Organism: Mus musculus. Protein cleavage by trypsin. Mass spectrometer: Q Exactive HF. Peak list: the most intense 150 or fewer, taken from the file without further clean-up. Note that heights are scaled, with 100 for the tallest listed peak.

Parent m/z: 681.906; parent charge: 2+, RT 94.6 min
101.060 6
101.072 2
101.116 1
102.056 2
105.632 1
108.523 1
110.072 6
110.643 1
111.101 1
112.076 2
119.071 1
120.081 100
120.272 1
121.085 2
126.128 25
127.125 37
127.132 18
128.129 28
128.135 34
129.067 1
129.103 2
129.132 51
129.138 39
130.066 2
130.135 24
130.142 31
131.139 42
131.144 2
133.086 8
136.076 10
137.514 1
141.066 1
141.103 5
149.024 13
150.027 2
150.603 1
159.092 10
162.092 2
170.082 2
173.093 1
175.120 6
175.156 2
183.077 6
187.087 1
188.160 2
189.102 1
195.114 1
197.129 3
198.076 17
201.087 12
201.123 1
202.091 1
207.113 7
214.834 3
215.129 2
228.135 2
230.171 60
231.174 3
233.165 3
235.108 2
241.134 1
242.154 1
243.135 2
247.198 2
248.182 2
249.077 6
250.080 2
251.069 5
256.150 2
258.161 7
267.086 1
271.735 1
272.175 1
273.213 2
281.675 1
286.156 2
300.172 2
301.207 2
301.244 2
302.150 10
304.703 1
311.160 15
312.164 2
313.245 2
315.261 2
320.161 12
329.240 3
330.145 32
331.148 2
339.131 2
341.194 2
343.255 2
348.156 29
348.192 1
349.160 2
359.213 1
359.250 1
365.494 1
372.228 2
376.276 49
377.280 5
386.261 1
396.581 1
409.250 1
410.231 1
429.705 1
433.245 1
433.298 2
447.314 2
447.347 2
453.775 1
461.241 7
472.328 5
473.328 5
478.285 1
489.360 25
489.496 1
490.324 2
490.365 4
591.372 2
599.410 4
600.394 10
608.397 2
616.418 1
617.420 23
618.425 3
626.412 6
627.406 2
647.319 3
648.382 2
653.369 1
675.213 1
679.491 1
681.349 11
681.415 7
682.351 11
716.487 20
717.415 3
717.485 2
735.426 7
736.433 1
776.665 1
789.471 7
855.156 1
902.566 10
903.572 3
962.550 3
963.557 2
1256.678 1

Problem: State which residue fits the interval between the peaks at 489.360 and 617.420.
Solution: Gap: 128.060 | Match: glutamine (Q) | Residue mass: 128.059

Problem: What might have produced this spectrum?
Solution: (+42.01)-ASFIWVQLK(+229.16)
How sure: 99%
Close rivals: none close

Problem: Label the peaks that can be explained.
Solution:
  101.072 imm(Q)
  120.081 imm(F)
  121.085 imm(F) 13C
  126.128 tag reporter
  127.125 tag reporter
  127.132 tag reporter
  128.129 tag reporter
  128.135 tag reporter
  129.132 tag reporter
  129.138 tag reporter
  130.135 tag reporter
  130.142 tag reporter
  131.139 tag reporter
  131.144 tag reporter
  159.092 imm(W)
  173.093 a2
  183.077 b2-18
  201.087 b2
  202.091 b2 13C
  207.113 internal SF-28
  228.135 internal VQ
  230.171 intact tag
  231.174 intact tag 13C
  235.108 internal SF
  258.161 internal WV-28
  272.175 internal IW-28
  286.156 internal WV
  300.172 internal IW
  320.161 a3
  330.145 b3-18
  331.148 b3-18 13C
  348.156 b3
  348.192 internal SFI
  349.160 b3 13C
  359.250 y1-17
  376.276 y1
  377.280 y1 13C
  433.245 a4
  461.241 b4
  489.360 y2
  490.365 y2 13C
  599.410 y3-18
  600.394 y3-17
  617.420 y3
  618.425 y3 13C
  647.319 b5
  716.487 y4
  717.485 y4 13C
  902.566 y5
  903.572 y5 13C

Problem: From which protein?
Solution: Programmed cell death 6-interacting protein (Pdcd6ip, Q9WU78), residues 2 to 10.

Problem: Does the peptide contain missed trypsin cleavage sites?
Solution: No.

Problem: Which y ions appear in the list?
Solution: y1, y2, y3, y4 and y5.